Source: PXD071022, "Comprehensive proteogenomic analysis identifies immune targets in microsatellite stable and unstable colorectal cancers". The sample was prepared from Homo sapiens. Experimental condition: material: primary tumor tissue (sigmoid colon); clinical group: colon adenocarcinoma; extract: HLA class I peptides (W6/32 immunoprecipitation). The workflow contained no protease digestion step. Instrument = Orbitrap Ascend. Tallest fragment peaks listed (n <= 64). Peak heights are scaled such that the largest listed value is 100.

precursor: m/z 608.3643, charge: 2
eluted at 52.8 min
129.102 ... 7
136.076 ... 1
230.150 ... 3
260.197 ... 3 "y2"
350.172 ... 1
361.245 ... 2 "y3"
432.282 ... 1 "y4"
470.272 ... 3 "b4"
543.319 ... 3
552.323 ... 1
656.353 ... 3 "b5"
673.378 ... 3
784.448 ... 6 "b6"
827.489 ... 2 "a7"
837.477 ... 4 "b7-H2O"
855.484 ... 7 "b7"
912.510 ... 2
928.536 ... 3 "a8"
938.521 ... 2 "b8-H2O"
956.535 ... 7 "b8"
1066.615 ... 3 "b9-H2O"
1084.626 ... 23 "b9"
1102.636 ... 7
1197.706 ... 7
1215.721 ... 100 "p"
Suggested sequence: RLAEWKATKL (99%)
Modifications: none | Matched intensity: 83% | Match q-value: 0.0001 | Observed mass: 1214.714 Da